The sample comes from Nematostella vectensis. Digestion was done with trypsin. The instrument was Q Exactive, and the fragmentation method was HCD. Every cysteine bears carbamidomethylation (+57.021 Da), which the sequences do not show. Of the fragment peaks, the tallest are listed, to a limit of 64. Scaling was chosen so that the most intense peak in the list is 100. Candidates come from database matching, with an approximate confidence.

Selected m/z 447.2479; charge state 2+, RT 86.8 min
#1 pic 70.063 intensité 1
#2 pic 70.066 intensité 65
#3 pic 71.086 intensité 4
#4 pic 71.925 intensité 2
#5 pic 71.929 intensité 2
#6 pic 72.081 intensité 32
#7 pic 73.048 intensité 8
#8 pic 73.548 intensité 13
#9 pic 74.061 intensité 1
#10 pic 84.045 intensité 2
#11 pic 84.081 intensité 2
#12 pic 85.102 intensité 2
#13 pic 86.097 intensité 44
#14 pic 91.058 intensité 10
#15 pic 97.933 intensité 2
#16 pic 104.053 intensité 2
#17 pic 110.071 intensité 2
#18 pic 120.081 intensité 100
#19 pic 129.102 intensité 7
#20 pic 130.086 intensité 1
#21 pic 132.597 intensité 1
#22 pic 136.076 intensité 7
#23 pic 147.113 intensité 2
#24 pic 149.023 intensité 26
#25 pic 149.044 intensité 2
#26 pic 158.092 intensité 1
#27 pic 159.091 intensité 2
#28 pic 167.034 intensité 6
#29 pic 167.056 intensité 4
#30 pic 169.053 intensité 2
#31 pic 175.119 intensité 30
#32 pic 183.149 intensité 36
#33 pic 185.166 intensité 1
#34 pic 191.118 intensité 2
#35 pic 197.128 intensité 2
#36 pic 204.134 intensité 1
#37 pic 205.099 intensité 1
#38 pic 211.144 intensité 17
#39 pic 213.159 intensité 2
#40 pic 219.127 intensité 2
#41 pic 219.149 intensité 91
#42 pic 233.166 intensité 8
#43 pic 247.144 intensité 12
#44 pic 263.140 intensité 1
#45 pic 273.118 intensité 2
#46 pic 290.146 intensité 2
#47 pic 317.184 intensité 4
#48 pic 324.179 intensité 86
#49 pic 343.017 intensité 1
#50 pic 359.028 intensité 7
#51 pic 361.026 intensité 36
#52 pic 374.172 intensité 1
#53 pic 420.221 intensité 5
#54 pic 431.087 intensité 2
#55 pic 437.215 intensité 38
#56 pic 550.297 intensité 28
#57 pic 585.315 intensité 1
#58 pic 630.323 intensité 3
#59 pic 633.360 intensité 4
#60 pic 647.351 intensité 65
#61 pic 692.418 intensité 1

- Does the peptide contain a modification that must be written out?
  The answer is no.

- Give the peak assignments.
  y1 +R	175.119
y2 +D	290.146
y3 +F	437.215
y4 +L	550.297
y5 +P	647.351
y5(2+)	324.179
b2 +FV	247.144
y1-17	158.092
y2-17	273.118
y5-17	630.323
a2	219.149
int. PL-28	183.149
int. VP	197.128
int. PL	211.144
imm. P	70.066
imm. V	72.081
imm. L/I	86.097
imm. F	120.081

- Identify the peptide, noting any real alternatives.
  FVPLFDR (high)

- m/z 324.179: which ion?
  The signal at m/z 324.179 corresponds to y5(2+), namely the last 5 residues (PLFDR), charge 2+.

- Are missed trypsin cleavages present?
  No missed cleavages.

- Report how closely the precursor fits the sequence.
  From the calculated m/z, 447.2476, an error of +0.6 ppm follows.